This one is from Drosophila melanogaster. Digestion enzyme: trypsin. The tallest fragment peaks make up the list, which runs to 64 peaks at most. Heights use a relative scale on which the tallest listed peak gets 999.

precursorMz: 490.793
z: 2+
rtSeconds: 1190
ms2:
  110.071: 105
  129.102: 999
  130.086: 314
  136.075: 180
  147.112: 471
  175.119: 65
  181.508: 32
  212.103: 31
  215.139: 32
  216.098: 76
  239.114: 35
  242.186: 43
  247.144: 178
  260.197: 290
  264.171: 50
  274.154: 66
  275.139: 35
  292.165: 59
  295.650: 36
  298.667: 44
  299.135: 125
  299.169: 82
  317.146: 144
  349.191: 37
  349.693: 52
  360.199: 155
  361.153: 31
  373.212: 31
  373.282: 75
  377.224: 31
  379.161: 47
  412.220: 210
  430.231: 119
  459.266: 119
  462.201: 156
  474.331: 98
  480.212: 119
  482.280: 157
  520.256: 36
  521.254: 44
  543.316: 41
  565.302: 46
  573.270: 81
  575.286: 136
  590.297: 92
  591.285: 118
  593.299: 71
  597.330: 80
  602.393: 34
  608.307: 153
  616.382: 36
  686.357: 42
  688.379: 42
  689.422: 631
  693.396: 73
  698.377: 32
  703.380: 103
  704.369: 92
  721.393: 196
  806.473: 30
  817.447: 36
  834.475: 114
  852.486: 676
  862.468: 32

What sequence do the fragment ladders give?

The precursor has m/z 490.793 and charge 2+, which gives a neutral mass of 979.571 Da.

y series, reading in from the C-terminus, initial value water plus a proton (19.018):
y1 147.112: +128.094 = K
y2 260.197: +113.085 = L/I
y3 373.282: +113.085 = L/I
y4 474.331: +101.049 = T
y5 602.393: +128.062 = Q
y6 689.422: +87.029 = S
y7 852.486: +163.064 = Y
The whole peptide (MH+) lies 128.09 above the last y ion, matching K

We read the b series from the N-terminus, starting from a proton (1.007):
b2 292.165: +291.158 = a gap, perhaps K + Y
b(n) 608.307: +316.142 = a stretch of undetermined residues
b(n) 721.393: +113.086 = L/I
b(n) 834.475: +113.082 = L/I
Mass difference, last b ion to MH+ minus H2O: 128.09 = K

The match is KYSQTIIK (calculated mass 979.570 Da). Note that the steps do not separate L from I.

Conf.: 0.99
Assigned peaks:
ion	m/z
y1	147.112
y2	260.197
y3	373.282
y4	474.331
y5	602.393
y6	689.422
y7	852.486
b2	292.165
b5	608.307
b6	721.393
b7	834.475
y1-H2O	129.102
y1-NH3	130.086
y2-H2O	242.186
b2-H2O	274.154
b2-NH3	275.139
b5-H2O	590.297
b5-NH3	591.285
b5-H2O 2+	295.650
b6-H2O	703.380
b6-NH3	704.369
b7-NH3	817.447
a2	264.171
a6	693.396
precursor-NH3 2+	482.280
int TI	215.139
int SQ	216.098
int SQT-H2O	299.135
int SQT	317.146
int YSQ-H2O	361.153
int YSQ	379.161
int SQTI	430.231
int YSQT	480.212
immonium Y	136.075